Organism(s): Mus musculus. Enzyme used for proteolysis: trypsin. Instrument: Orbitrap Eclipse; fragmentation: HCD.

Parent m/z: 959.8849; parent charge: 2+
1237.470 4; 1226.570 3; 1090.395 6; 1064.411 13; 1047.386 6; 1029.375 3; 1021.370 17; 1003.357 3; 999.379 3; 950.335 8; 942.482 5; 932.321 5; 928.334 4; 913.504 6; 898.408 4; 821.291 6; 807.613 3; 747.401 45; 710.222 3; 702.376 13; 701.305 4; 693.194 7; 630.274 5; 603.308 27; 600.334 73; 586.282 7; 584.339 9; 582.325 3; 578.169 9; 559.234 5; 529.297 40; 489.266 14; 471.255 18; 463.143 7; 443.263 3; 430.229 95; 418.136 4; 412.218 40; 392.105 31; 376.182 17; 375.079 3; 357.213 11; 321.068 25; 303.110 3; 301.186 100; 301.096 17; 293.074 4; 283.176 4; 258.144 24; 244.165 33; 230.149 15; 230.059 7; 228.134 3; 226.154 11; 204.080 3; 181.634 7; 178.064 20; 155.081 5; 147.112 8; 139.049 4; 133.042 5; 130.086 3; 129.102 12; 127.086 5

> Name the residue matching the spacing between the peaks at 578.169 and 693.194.
Between the peaks lies a gap of 115.025, matching aspartate (D), for which the residue mass is 115.027.

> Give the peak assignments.
147.112 is y1, 244.165 is y2, 301.186 is y3, 430.229 is y4, 529.297 is y5, 600.334 is y6, 747.401 is y7, 1226.570 is y11, 321.068 is b2, 392.105 is b3, 463.143 is b4, 578.169 is b5, 693.194 is b6, 821.291 is b7, 950.335 is b8, 1021.370 is b9, 129.102 is y1-18, 130.086 is y1-17, 226.154 is y2-18, 283.176 is y3-18, 412.218 is y4-18, 582.325 is y6-18, 932.321 is b8-18, 1003.357 is b9-18, 133.042 is a1, 293.074 is a2, 127.086 is GP-28 internal, 155.081 is GP internal, 230.149 is KE-28 internal, 258.144 is KE internal, 303.110 is C[Carbamidomethyl]AA internal, 418.136 is C[Carbamidomethyl]AAD internal

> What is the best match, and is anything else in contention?
C[Carbamidomethyl]C[Carbamidomethyl]AADDKEAC[Trioxidation]FAVEGPK - probable